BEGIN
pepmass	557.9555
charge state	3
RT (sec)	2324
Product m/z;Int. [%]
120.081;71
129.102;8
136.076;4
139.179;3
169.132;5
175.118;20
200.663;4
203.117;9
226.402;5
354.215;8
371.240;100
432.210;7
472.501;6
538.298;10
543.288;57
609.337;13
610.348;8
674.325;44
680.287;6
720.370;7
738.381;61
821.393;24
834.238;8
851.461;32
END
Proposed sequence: HSLSLAELFMGDPVR - near certain
Formula: C74H118N20O22S; Calculated monoisotopic mass: 1670.8450 Da; Share of listed intensity explained: 86%; Backbone bonds with an ion: 8 of 14; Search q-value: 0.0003
Assigned peaks: 371.240 is y3+ | 120.081 is immonium F | 738.381 is b7+ | 543.288 is y5+ | 674.325 is y6+ | 851.461 is b8+ | 821.393 is y7+ | 175.118 is y1+ | 609.337 is b6+ | 538.298 is b5+ | 354.215 is y3-NH3+ | 720.370 is b7-H2O+

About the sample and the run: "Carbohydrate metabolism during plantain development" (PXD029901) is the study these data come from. The analysed material came from Musa AAB Group. The sample: material: fruit pulp; extract: phenol extraction, ammonium acetate precipitation, tryptic digest. The digest was prepared with trypsin. Acquisition instrument: Q Exactive.